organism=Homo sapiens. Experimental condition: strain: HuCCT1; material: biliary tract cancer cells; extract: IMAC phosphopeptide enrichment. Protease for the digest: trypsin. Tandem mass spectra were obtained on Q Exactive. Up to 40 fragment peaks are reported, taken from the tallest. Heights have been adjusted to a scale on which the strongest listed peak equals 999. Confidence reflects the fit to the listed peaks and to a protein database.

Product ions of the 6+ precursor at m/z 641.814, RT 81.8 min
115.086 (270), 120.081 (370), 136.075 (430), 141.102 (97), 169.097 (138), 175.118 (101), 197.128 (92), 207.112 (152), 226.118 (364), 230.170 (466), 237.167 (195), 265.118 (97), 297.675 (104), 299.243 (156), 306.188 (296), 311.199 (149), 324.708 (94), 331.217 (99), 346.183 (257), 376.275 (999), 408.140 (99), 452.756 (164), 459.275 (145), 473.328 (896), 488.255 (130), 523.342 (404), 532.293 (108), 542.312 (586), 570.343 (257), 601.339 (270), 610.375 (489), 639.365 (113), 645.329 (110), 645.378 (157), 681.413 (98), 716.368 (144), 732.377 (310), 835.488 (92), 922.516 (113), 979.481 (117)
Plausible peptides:
1. (+229.16)-TQT(+79.97)PPVSPAPQPTEERLPSSPVY(+79.97)EDAASFK(+229.16) as its M+1 isotope (45%)
2. (+229.16)-TQT(+79.97)PPVSPAPQPTEERLPSS(+79.97)PVYEDAASFK(+229.16) as its M+1 isotope (25%)
3. (+229.16)-TQT(+79.97)PPVSPAPQPTEERLPS(+79.97)SPVYEDAASFK(+229.16) as its M+1 isotope (5%)
4. (+229.16)-TQT(+79.97)PPVS(+79.97)PAPQPTEERLPSSPVYEDAASFK(+229.16) as its M+1 isotope (5%)
The peaks do not settle the modification site.
Neutral mass: 3844.840 Da (M+1 peak)
Ions assigned under the best match: 376.275 [y1+], 542.312 [b3-H3PO4+], 610.375 [y3+], 230.170 [tag ion], 136.075 [Imm-Y], 523.342 [y2+], 120.081 [Imm-F], 226.118 [internal-PQ], 459.275 [b2+], 169.097 [internal-PA], 639.365 [b4-H3PO4+], 922.516 [b7-H3PO4+], 331.217 [b1+], 681.413 [y4+], 141.102 [internal-PA-CO], 197.128 [internal-PV], 835.488 [b6-H3PO4+]